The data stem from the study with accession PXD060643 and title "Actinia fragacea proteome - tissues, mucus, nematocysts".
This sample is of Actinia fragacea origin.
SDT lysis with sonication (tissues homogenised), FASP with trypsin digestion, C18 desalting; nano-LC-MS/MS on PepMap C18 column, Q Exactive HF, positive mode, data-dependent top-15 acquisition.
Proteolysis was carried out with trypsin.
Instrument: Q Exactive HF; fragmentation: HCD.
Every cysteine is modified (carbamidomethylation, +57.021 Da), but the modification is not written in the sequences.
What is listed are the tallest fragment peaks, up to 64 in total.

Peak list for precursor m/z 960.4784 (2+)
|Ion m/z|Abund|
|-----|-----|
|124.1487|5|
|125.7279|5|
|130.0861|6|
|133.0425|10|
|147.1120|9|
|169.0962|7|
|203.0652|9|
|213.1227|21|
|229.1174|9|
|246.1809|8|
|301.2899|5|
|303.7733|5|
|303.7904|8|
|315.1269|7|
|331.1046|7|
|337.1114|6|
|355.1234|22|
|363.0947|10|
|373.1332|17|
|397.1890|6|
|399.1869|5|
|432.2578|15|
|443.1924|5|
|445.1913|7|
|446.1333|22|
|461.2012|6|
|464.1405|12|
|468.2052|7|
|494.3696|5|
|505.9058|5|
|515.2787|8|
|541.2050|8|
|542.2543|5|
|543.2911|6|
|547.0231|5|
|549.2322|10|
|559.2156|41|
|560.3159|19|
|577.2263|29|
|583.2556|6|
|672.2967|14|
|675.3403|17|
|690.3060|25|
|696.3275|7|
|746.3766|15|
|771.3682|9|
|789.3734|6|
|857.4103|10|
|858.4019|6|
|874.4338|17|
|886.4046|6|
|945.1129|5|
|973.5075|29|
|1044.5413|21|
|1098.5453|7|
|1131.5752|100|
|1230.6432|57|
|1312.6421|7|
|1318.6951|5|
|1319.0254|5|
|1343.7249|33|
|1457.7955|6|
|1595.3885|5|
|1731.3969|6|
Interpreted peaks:
147.1120,y1
246.1809,y2
432.2578,y3
560.3159,y4
675.3403,y5
746.3766,y6
874.4338,y7
973.5075,y8
1044.5413,y9
1131.5752,y10
1230.6432,y11
1343.7249,y12
203.0652,b2
363.0947,b3
464.1405,b4
577.2263,b5
690.3060,b6
789.3734,b7
130.0861,y1-NH3
543.2911,y4-NH3
857.4103,y7-NH3
446.1333,b4-H2O
559.2156,b5-H2O
672.2967,b6-H2O
771.3682,b7-H2O
858.4019,b8-H2O
549.2322,a5
315.1269,internal QAD
133.0425,C(cam) immonium
Putative peptide: DSCTLLVSAVQADQWVK [99%]
Mods: only the fixed ones
Chemical formula: C83H134N22O28S
Calculated mass: 1918.9459 Da
Neutral mass: 1918.942 Da